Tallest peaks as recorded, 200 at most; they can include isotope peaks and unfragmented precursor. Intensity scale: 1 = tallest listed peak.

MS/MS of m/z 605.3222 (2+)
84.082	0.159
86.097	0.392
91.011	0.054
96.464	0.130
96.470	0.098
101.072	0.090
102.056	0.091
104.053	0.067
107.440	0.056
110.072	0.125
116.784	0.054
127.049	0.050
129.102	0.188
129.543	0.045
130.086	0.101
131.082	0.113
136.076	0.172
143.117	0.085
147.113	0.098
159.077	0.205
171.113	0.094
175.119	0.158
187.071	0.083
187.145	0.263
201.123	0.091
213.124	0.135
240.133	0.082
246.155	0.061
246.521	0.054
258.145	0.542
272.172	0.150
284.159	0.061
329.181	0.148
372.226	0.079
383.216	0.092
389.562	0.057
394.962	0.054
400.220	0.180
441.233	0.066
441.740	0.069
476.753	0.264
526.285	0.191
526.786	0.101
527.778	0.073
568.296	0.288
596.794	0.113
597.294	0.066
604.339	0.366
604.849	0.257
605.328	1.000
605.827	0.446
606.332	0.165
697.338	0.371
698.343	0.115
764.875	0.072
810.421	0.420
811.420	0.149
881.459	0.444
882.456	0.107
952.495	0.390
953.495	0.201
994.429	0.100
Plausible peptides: {"SAVAALEGQHAR": "secure"}
PTMs: none
Explained intensity: 54%
Bond coverage: 9 of 11
Source protein: Cpl-1 (WBGene00099255, A0A2A6C9T1)
Residues: 153-164
Taxon: Pristionchus pacificus
Precursor neutral mass: 1208.630 Da
Termini: one end was not made by the enzyme
Order taken from the database: S1-A2, G8-Q9
Interpreted peaks:
| m/z | ion |
|---|---|
| 175.119 | y1 |
| 246.155 | y2 |
| 383.216 | y3 |
| 568.296 | y5 |
| 697.338 | y6 |
| 810.421 | y7 |
| 881.459 | y8 |
| 441.233 | y8++ |
| 952.495 | y9 |
| 476.753 | y9++ |
| 526.285 | y10++ |
| 159.077 | b2 |
| 258.145 | b3 |
| 329.181 | b4 |
| 400.220 | b5 |
| 240.133 | b3-H2O |
| 131.082 | a2 |
| 372.226 | a5 |
| 143.117 | int AV-CO |
| 171.113 | int AV |
| 187.071 | int EG |
| 86.097 | imm. L/I |
| 101.072 | imm. Q |
| 102.056 | imm. E |
| 110.072 | imm. H |
| 526.786 | y10++ isotope |
| 698.343 | y6 isotope |
| 811.420 | y7 isotope |
| 882.456 | y8 isotope |
| 953.495 | y9 isotope |

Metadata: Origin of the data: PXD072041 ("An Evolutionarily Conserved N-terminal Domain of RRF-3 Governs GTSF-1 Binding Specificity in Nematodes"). The study's record names Caenorhabditis briggsae and Pristionchus pacificus. Gravid adult lysate immunoprecipitation; short SDS-PAGE run, in-gel trypsin digestion, StageTip desalting; nano-LC C18 94 min gradient on Q Exactive Plus, top 10 data-dependent acquisition, label-free quantification with MaxQuant. Conditions of this sample: material: whole animals (gravid adults); genotype: wild type; treatment: IgG control (rabbit IgG); time: adult; extract: immunoprecipitation. Digestion of the proteins employed trypsin. Spectra from Q Exactive Plus, fragmentation method HCD.